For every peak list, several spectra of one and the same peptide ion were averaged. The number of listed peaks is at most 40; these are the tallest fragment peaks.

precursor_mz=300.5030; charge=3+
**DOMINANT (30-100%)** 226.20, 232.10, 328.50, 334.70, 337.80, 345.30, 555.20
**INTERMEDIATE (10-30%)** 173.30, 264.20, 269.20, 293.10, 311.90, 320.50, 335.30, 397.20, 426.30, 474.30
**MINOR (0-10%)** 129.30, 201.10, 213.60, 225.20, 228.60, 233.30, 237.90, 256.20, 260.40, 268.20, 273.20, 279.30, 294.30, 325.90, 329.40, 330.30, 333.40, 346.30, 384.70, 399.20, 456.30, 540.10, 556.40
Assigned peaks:
232.10,y2 +GR
345.30,y3 +L
173.30,y3(2+)
474.30,y4 +E
237.90,y4(2+)
337.80,y6(2+) +AE
226.20,b2 +KP
426.30,b4 +AE
213.60,b4(2+)
555.20,b5 +E
334.70,b6(2+) +L
456.30,y4-H2O
279.30,b3-H2O
269.20,a3 or b5-H2O(2+)
First choice: KPAEELGR
Confidence in the match: 0.95
PTMs: none
Chemical formula: C38H66N12O13
Calculated monoisotopic mass: 898.4872 Da
Intensity explained: 61%
Taxon: Escherichia coli
Residues the ladder does not order: K1-P2, A3-E4, G7-R8

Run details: Sampled organism(s): Escherichia coli. These are CID spectra. Fragment tolerance: 0.5 m/z.